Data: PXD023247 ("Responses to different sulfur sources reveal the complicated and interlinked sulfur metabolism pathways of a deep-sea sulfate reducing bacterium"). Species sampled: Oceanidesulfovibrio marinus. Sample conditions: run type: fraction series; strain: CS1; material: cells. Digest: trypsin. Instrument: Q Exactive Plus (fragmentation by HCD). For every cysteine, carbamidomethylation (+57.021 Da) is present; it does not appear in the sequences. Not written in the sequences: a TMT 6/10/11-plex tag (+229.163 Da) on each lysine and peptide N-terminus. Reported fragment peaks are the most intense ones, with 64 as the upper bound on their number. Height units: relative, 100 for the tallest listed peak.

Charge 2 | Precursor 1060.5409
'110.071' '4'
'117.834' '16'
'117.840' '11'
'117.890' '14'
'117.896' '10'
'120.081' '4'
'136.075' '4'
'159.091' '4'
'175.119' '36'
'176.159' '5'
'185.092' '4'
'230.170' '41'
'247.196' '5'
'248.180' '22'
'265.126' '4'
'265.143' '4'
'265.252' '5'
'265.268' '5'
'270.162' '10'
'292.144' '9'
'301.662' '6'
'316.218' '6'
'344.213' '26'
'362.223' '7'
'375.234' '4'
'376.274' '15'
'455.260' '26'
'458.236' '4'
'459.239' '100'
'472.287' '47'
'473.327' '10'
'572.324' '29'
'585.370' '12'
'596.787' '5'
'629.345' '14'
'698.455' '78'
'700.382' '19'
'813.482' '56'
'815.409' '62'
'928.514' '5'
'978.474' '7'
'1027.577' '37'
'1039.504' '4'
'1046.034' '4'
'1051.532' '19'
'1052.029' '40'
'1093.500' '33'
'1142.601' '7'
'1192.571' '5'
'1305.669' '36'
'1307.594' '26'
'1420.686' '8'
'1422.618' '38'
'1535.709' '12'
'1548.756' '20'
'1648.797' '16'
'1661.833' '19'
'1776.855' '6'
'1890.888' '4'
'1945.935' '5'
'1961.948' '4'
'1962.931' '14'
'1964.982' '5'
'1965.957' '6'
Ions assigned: 175.119 y1, 375.234 y3, 472.287 y4, 585.370 y5, 698.455 y6, 813.482 y7, 928.514 y8, 1027.577 y9, 1142.601 y10, 1305.669 y11, 1420.686 y12, 1548.756 y14, 1661.833 y15, 1776.855 y16, 344.213 b1, 459.239 b2, 572.324 b3, 629.345 b4, 700.382 b5, 815.409 b6, 978.474 b7, 1093.500 b8, 1192.571 b9, 1307.594 b10, 1422.618 b11, 1535.709 b12, 1648.797 b13, 455.260 y4-NH3, 316.218 a1, 1051.532 precursor-H2O^2, 1052.029 precursor-NH3^2, 185.092 int. PS, 136.075 imm. Y, 230.170 whole tag
Assignment: NDLGADYDVDDLLPSIR (prob. 99%)
Mods: only the fixed ones
Precursor mass error: +1.7 ppm
Intensity explained: 80%
Cleavages seen: 15 of 16
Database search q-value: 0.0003
Observed mass: 2119.067 Da
Specificity: one end was not made by the enzyme
Order not fixed by the main ion series: S15-I16